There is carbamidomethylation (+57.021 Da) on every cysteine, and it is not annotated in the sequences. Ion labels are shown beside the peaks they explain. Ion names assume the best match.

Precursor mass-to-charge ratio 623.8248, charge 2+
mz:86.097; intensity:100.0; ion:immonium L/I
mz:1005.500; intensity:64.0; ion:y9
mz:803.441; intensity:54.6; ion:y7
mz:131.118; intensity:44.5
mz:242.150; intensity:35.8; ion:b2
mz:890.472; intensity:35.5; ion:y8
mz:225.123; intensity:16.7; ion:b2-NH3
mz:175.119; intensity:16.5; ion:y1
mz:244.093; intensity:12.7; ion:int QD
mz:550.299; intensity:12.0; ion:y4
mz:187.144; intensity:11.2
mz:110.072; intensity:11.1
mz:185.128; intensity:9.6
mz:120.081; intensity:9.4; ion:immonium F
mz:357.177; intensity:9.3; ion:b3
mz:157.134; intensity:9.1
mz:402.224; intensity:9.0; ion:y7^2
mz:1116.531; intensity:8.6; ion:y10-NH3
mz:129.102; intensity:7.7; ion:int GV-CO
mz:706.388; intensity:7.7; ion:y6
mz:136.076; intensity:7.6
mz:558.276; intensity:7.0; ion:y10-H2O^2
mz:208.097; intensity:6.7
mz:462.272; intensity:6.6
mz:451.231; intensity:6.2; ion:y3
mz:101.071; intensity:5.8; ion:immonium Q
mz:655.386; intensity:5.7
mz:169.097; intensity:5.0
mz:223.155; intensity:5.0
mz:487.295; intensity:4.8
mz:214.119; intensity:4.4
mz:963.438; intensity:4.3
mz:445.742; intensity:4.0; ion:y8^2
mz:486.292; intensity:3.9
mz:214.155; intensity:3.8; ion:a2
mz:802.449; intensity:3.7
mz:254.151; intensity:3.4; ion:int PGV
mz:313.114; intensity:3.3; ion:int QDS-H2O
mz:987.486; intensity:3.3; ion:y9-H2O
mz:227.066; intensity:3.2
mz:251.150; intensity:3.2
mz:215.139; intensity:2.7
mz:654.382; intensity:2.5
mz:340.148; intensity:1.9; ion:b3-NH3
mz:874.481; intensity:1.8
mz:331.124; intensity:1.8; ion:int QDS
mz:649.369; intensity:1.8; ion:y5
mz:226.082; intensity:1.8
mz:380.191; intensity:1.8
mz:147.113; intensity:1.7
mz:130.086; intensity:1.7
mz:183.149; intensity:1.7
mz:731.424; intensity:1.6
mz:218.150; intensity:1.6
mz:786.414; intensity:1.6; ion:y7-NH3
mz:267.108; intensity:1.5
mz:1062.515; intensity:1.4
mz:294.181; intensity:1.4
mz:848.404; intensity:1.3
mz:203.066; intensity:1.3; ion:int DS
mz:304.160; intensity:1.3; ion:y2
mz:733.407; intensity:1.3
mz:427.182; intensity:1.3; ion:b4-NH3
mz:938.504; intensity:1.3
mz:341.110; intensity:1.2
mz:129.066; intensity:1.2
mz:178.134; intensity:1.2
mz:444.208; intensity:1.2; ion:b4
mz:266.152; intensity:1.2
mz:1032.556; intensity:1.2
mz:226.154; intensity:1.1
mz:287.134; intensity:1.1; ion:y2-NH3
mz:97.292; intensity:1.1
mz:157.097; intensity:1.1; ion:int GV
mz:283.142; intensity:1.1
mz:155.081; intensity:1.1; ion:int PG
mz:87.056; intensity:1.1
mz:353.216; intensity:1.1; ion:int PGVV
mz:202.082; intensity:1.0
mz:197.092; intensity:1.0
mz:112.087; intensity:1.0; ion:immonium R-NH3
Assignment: LQDSPGVVFER (prob. 99%)
Elemental formula: C55H87N15O18
Calculated mass: 1245.6354 Da
Error: -0.2 ppm
Bond coverage: 9 of 10
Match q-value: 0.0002
Species: Caulobacter vibrioides
Residues the ladder does not order: L1-Q2

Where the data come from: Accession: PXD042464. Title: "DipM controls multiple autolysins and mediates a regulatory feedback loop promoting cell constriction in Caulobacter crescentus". Source species: Caulobacter vibrioides. The sample was digested using trypsin. Instrument and fragmentation method: Q Exactive Plus, HCD.